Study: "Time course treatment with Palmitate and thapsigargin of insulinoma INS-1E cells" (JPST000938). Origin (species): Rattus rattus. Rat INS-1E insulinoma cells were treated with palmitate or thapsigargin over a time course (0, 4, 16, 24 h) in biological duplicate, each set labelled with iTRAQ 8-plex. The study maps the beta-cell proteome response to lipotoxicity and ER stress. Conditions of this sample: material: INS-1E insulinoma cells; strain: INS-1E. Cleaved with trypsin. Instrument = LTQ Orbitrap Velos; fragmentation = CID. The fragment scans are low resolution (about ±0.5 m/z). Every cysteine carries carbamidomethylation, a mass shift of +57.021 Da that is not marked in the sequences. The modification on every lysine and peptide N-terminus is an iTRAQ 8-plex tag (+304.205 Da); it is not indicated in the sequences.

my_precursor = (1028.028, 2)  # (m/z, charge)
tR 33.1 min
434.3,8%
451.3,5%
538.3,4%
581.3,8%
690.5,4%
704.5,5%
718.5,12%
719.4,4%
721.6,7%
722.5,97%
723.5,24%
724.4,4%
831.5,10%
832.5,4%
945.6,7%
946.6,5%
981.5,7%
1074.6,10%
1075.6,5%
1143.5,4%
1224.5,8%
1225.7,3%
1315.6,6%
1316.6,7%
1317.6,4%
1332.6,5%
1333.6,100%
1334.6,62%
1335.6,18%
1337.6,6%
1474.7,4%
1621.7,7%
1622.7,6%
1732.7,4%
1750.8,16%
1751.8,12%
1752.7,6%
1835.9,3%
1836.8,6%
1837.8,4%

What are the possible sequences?
EFHLNESGDPSSK
Estimated confidence: 99%

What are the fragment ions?
b(1) = 434.3 | y(1) = 451.3 | y(2) = 538.3 | b(2) = 581.3 | a(3) = 690.5 | y(4)-H2O = 704.5 | b(3) = 718.5 | b(3)+i = 719.4 | y(4) = 722.5 | y(4)+i = 723.5 | b(4) = 831.5 | b(4)+i = 832.5 | b(5) = 945.6 | b(5)+i = 946.6 | y(7) = 981.5 | b(6) = 1074.6 | b(6)+i = 1075.6 | b(7)-H2O = 1143.5 | y(9) = 1224.5 | y(9)+i = 1225.7 | b(9)-H2O = 1315.6 | b(9)-NH3 = 1316.6 | b(9)-NH3+i = 1317.6 | b(9) = 1333.6 | b(9)+i = 1334.6 | y(10) = 1337.6 | y(11) = 1474.7 | y(12) = 1621.7 | y(12)+i = 1622.7

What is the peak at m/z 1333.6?
m/z 1333.6, ion b(9), the first 9 residues (EFHLNESGD), charge 1+.

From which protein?
Protein SET (Set, Q63945, Rattus norvegicus), residues 154 to 166 (other genes whose proteins hold it: 5).

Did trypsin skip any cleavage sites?
It has none.